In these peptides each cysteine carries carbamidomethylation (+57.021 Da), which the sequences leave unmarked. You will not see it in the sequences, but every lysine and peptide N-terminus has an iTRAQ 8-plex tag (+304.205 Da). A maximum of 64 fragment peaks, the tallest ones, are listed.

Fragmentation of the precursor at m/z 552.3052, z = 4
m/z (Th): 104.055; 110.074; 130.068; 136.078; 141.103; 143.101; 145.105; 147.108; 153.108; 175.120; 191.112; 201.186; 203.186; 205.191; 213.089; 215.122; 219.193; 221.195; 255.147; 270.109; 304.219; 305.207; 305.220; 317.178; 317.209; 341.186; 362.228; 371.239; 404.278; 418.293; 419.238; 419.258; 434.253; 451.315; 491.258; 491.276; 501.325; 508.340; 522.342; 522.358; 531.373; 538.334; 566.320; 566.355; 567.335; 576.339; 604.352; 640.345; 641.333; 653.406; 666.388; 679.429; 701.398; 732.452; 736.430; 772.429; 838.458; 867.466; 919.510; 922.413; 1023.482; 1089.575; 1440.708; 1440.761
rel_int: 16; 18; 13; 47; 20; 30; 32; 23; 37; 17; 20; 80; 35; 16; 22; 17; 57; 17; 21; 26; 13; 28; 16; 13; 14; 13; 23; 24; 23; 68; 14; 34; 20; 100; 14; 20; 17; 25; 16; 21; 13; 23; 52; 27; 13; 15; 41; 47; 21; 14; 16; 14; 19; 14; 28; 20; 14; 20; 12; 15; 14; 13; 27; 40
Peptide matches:
  ITFYQDRPDIMAK, probability 0.90
Molecular formula: C86[13C]14H160N24[15N]2O27S | Calculated mass: 2205.2077 Da | Precursor error: -7.3 ppm | Explained intensity: 20% | Observed mass: 2205.192 Da | Stretches of unproven order: T2-D9
Peak labels: 451.315 [y1 +K], 522.358 [y2 +A], 653.406 [y3 +M], 418.293 [b1 +I], 1440.761 [b9], 501.325 [b2-H2O], 104.055 [Imm-M], 136.078 [Imm-Y]

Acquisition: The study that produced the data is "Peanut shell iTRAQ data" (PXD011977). Source organism: Arachis hypogaea. Sample conditions: run type: fraction series; material: shell; extract: high-pH reversed-phase peptide fraction; itraq channels: mixed treatment conditions. The digesting enzyme was trypsin. Which instrument? TripleTOF 5600.